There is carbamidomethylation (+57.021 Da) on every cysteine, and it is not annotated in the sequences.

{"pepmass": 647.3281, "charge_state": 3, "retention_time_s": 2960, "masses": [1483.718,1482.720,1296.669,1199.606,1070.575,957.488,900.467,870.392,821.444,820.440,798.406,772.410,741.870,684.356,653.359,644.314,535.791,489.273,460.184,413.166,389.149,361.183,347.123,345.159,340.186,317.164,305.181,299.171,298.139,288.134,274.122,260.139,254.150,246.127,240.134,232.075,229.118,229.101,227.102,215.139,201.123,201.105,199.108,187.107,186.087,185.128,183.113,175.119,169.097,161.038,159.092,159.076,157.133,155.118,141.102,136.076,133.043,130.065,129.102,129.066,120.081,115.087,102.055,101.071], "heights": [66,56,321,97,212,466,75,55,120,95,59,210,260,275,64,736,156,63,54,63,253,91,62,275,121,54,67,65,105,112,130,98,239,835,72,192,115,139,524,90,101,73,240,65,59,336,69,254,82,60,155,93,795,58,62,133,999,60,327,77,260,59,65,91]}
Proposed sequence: LACIDAPELGQKPWGER
Match probability: 99%
Alternatives: none in contention
Chemical formula: C85H134N24O26S
Intensity explained: 72%
Bond coverage: 12 of 16
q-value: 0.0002
Precursor neutral mass: 1938.962 Da
Order not fixed by the main ion series: L1-A2, A6-P7, P13-W14, G15-E16
Peak identities: 101.071 is immonium Q; 102.055 is immonium E; 133.043 is immonium C(cam); 141.102 is AP-CO internal; 157.133 is a2+; 159.092 is immonium W; 169.097 is AP internal; 175.119 is y1+; 185.128 is b2+; 186.087 is GQ internal; 199.108 is PE-CO internal; 201.123 is ID-CO internal; 227.102 is PE internal; 229.118 is ID internal; 232.075 is AC internal; 246.127 is CI-CO internal; 274.122 is CI internal; 298.139 is APE internal; 299.171 is LGQ internal; 317.164 is a3+; 340.186 is PEL internal; 345.159 is b3+; 361.183 is y3+; 389.149 is CID internal; 413.166 is DAPE internal; 460.184 is ACID internal; 535.791 is y9++; 653.359 is PELGQK internal; 684.356 is y12++; 741.870 is y13++; 772.410 is y6+; 798.406 is y14++; 900.467 is y7+; 957.488 is y8+; 1070.575 is y9+; 1199.606 is y10+; 1296.669 is b12+; 1482.720 is y13+; 1483.718 is y13+ isotope

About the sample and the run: Species: Synechococcus elongatus PCC 7942 = FACHB-805. Recorded for this sample: strain: PCC 7942; material: isolated thylakoid membranes; genotype: wild type; medium: BG11; treatment: growth light (40 µmol photons m-2 s-1); time: 14 days. Cleaved with trypsin. The measurements were made on Q Exactive.